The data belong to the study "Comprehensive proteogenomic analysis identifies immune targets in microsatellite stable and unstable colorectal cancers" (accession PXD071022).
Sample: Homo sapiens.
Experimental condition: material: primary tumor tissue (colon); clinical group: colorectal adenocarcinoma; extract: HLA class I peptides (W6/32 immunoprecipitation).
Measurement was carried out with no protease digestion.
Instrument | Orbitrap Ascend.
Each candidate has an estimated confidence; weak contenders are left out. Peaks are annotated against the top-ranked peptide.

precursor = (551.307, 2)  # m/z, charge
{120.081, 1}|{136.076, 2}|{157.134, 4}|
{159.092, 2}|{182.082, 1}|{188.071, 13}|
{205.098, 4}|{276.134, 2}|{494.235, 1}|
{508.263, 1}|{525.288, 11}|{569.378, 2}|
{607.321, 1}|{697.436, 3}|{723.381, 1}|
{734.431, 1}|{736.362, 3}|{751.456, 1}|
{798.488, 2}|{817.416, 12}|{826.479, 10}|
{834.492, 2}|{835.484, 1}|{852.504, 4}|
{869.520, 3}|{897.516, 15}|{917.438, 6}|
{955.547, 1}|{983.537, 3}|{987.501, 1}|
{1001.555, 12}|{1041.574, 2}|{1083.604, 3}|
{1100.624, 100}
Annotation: 159.092 [imm. W]; 205.098 [y1]; 276.134 [y2]; 569.378 [b5]; 697.436 [b6]; 798.488 [a7]; 826.479 [b7]; 869.520 [a8]; 897.516 [b8]
Assignment: VSRILQEAW
Match confidence: almost certain
Mods: none; Monoisotopic mass: 1100.5978 Da; Intensity explained: 19%; Bond coverage: 4 of 8; Protein match: Translation initiation factor eIF2B subunit delta (EIF2B4, Q9UI10); Protein positions: 342-350; Species: Homo sapiens; Observed mass: 1100.599 Da; Order taken from the database: V1-L5